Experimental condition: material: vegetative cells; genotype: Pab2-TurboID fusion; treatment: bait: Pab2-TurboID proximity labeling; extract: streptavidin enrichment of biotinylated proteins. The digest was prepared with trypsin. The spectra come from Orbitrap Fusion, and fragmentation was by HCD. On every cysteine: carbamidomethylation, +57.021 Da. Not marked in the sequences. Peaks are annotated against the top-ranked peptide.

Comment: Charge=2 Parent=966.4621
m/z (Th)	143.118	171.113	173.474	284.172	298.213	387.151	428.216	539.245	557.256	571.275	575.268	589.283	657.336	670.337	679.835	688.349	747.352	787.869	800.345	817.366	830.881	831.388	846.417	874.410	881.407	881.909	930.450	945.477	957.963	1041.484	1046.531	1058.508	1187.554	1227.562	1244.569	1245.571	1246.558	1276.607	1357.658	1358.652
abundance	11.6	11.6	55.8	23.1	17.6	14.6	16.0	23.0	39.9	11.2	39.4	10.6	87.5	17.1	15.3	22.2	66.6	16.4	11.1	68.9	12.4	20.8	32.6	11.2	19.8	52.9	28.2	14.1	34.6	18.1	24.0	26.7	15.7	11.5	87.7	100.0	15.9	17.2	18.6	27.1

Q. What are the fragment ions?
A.
284.172	y2 +HK
657.336	y5 +PFE
817.366	y6 +C
930.450	y7 +I
1058.508	y8 +Q
1187.554	y9 +E
1244.569	y10 +G
1357.658	y11 +I
830.881	y14(2+) +SSE
881.407	y15(2+) +T
171.113	b2 +AV
575.268	b6
688.349	b7 +I
874.410	b9 +GE
800.345	y6-NH3
1041.484	y8-NH3
428.216	b5-H2O
557.256	b6-H2O
670.337	b7-H2O
143.118	a2
846.417	a9
831.388	y14(2+) M+1
1245.571	y10 M+1
1358.652	y11 M+1

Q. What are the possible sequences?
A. AVTSSEIGEQICPFEHK - firm

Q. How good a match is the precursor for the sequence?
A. +0.1 ppm, based on a calculated m/z of 966.4620.

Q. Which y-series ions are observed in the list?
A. y2, y5, y6, y7, y8, y9, y10, y11, y14 and y15.

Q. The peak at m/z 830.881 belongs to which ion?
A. That peak, m/z 830.881, is y14(2+): the last 14 residues (SSEIGEQICPFEHK), charge 2+.